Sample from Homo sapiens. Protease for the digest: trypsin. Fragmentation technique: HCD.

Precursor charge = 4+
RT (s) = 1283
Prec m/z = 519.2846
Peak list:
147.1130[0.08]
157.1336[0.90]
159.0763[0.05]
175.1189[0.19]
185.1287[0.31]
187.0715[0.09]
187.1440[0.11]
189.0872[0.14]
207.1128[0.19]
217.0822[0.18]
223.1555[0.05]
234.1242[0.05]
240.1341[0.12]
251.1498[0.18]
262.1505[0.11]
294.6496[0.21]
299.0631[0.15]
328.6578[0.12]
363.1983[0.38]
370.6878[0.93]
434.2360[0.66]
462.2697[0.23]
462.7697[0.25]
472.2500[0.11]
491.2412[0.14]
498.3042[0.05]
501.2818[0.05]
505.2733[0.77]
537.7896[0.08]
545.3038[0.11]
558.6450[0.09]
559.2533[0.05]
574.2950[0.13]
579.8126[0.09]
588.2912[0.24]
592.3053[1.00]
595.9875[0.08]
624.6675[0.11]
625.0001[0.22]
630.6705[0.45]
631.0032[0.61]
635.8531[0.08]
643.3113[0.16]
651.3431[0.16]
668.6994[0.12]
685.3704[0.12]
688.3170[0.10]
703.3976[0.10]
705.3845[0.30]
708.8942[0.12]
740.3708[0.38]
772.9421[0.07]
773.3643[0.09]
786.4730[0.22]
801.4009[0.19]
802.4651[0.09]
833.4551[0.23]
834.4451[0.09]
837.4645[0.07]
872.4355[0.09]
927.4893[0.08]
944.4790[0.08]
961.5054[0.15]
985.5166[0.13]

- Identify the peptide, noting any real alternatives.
  ALSEEKDVLKQQLSAATSR
Confidence: 0.99

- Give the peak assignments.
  {"a2": 157.1336, "int SA": 159.0763, "y1": 175.1189, "b2": 185.1287, "int TS": 189.0872, "int SE": 217.0822, "y2": 262.1505, "y3": 363.1983, "y4": 434.2360, "y9-18^2+": 472.2500, "int LKQQ": 498.3042, "y5": 505.2733, "y10^2+": 545.3038, "y15^3+": 558.6450, "y6-18": 574.2950, "y6": 592.3053, "y17^3+": 630.6705, "y17^3+ M+1": 631.0032, "b12^2+": 685.3704, "y7": 705.3845, "y13^2+": 708.8942, "y14^2+": 772.9421, "b7": 773.3643, "y8": 833.4551, "y15^2+": 837.4645, "b8": 872.4355, "y9-17": 944.4790, "y9": 961.5054, "b9": 985.5166}

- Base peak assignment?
  Peak m/z 592.3053 -> y6: the last 6 residues (SAATSR), charge 1+.